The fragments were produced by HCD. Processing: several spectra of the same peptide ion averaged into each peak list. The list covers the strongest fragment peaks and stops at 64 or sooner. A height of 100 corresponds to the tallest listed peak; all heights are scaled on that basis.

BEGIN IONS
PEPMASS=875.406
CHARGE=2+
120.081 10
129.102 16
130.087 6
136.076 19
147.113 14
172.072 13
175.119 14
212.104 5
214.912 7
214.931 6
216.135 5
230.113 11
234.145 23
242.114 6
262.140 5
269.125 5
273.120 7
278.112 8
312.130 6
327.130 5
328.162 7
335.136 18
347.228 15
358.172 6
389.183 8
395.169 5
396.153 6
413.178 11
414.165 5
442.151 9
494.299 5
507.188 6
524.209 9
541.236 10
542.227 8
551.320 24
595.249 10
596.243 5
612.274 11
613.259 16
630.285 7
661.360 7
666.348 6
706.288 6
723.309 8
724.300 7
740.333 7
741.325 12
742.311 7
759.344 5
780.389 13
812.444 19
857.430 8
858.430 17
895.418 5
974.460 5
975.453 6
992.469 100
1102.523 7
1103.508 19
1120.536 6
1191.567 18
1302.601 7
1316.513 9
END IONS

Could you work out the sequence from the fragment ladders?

The precursor ion at m/z 875.406 carries charge 2+, so its neutral mass is 1748.797 Da.

y series, read from the C-terminus, starting from water plus a proton (19.018):
y1 147.113: +128.095 = K
y2 234.145: +87.032 = S
y3 347.228: +113.083 = L/I
y4 494.299: +147.071 = F
y5 551.320: +57.021 = G
y6 666.348: +115.028 = D
y7 780.389: +114.041 = N
y8 895.418: +115.029 = D
y9 992.469: +97.051 = P
y10 1120.536: +128.067 = Q
y11 1191.567: +71.031 = A
Difference between MH+ and the last y ion: 558.24 = a stretch of undetermined residues

With a proton (1.007) as the starting point, the b ladder from the N-terminus reads:
b2 172.072: +171.065 = a gap, perhaps G + N
b3 273.120: +101.048 = T
b 630.285: +357.165 = a stretch of undetermined residues

Across the two ladders, b 273.120 to the complement of y 1191.567: 286.12 = a stretch of undetermined residues

Combined: <gap 171.065>T<gap 286.12>AQPDNDGFLSK. These steps give only the mass of each gap. Mass does not tell L from I, so L stands for either.

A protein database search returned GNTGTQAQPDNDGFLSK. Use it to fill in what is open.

Gap 171.065 -> GN (171.064)
Gap 286.12 -> GTQ (286.128)
Peptide mass: 1748.797 Da (calculated).

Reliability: high, 99%
Labelled peaks: {"imm F": 120.081, "y1-H2O": 129.102, "y1-NH3": 130.087, "y1": 147.113, "b2": 172.072, "internal TQ-H2O": 212.104, "y2-H2O": 216.135, "internal TQ": 230.113, "y2": 234.145, "b3": 273.120, "b4-H2O": 312.130, "internal PDN": 327.130, "internal QAQ": 328.162, "y3": 347.228, "internal GTQA": 358.172, "b5-H2O": 413.178, "b5-NH3": 414.165, "internal PDND": 442.151, "y4": 494.299, "b6-H2O": 541.236, "b6-NH3": 542.227, "y5": 551.320, "b7-H2O": 612.274, "b7-NH3": 613.259, "b7": 630.285, "y6": 666.348, "b8-H2O": 740.333, "y7": 780.389, "y8": 895.418, "y9-H2O": 974.460, "y9": 992.469, "y10-H2O": 1102.523, "y10-NH3": 1103.508, "y10": 1120.536, "y11": 1191.567, "y12-NH3": 1302.601}